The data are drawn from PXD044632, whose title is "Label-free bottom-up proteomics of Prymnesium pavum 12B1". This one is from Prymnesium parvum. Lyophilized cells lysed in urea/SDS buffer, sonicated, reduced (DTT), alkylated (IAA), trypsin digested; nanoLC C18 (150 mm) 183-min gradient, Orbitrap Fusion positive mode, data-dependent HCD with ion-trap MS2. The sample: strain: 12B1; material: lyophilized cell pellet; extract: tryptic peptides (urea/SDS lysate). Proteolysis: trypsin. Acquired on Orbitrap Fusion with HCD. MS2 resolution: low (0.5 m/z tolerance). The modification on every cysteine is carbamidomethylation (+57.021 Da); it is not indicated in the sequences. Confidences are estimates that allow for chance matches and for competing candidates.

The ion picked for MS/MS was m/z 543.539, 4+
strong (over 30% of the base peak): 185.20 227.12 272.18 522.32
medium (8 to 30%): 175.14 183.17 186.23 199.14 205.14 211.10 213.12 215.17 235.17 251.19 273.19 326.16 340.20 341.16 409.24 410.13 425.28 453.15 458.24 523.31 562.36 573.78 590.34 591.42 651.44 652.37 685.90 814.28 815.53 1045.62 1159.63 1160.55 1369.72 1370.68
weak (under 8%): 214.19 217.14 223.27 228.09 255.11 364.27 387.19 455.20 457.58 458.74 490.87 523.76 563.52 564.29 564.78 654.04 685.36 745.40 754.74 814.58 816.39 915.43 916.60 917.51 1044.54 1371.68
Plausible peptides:
1. VLPELIHPLDETYELHPR: secure
Molecular formula: C100H155N25O29
Backbone bonds with an ion: 11 of 17
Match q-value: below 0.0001
Organism: Prymnesium parvum
Observed mass: 2170.127 Da
Peak identities: y(1) 175.14, y(2) 272.18, y(3) 409.24, y(3)^2 205.14, y(4) 522.32, y(5) 651.44, y(5)^2 326.16, y(7) 915.43, y(7)^2 458.24, y(8) 1044.54, y(9) 1159.63, y(9)^3 387.19, y(10)^3 425.28, y(11) 1369.72, y(11)^2 685.36, y(11)^3 457.58, b(2) 213.12, y(2)-17 255.11, a(2) 185.20, y(7) M+1 916.60